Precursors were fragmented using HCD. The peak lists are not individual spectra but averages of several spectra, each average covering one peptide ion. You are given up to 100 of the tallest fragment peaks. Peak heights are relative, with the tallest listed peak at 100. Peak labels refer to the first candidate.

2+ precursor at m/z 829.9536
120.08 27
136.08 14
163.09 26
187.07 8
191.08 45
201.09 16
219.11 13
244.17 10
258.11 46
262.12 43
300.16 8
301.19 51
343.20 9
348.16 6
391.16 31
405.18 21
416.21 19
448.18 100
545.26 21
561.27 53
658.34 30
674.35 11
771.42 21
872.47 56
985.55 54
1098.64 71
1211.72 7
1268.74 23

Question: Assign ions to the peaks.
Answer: y2 +PK (244.17); y3 +G (301.19); y4 +D (416.21); y5 +E (545.26); y6 +I (658.34); y7 +L (771.42); y8 +T (872.47); y9 +L (985.55); y10 +L (1098.64); y11 +I (1211.72); y12 +G (1268.74); b1 +[Carbamyl]-F (191.08); b2 +A (262.12); b3 +E (391.16); b4 +G (448.18); b5 +I (561.27); b6 +L (674.35); a1 (163.09); int(EG) (187.07); int(AE) (201.09); int(AEG) (258.11); int(EGI) (300.16); Imm-F (120.08)

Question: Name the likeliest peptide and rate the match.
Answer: [Carbamyl]-FAEGILLTLIEDGPK 99%

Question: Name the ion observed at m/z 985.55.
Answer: The signal at m/z 985.55 corresponds to y9, namely the last 9 residues (LTLIEDGPK), charge 1+.

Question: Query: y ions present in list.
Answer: y2, y3, y4, y5, y6, y7, y8, y9, y10, y11 and y12.

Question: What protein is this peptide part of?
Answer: NADPH-dependent aldehyde reductase YqhD (yqhD, Q46856), residues 216 to 230.